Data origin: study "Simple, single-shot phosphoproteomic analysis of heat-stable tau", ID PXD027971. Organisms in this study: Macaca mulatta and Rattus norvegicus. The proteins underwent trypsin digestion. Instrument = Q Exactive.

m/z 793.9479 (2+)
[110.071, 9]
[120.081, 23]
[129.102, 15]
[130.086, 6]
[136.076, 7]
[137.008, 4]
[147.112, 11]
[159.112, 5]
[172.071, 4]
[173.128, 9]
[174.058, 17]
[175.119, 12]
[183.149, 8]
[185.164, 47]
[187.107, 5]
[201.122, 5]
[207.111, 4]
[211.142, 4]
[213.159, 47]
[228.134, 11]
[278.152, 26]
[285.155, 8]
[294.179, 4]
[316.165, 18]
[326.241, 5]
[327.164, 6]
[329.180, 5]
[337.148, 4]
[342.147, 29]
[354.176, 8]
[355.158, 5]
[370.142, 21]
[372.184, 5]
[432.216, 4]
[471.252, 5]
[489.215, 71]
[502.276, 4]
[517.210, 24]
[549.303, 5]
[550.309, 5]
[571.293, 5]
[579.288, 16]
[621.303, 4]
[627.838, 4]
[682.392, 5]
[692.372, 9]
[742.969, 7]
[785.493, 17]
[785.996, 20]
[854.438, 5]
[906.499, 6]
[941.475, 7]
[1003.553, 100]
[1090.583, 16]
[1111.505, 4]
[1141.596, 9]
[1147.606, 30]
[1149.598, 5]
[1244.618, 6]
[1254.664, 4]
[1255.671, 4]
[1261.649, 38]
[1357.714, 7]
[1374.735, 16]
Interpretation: LVINGSPITIFQER
Posterior probability: 0.99
PTMs: none
Formula: C72H119N19O21
Calculated monoisotopic mass: 1585.8828 Da
Share of listed intensity explained: 50%
Bond coverage: 10 of 13
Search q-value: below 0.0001
Residues whose order the peaks leave open: L1-V2, I8-T9, Q12-E13
Ion assignments: 120.081 -> imm. F | 172.071 -> internal NG | 175.119 -> y1 | 183.149 -> internal PI-CO | 185.164 -> a2 | 211.142 -> internal PI | 213.159 -> b2 | 228.134 -> internal IN | 285.155 -> internal ING | 326.241 -> b3 | 372.184 -> internal INGS | 432.216 -> y3 | 502.276 -> y8²⁺ | 579.288 -> y4 | 692.372 -> y5 | 906.499 -> y7 | 1003.553 -> y8 | 1090.583 -> y9 | 1147.606 -> y10 | 1244.618 -> y11-NH3 | 1261.649 -> y11 | 1357.714 -> y12-NH3 | 1374.735 -> y12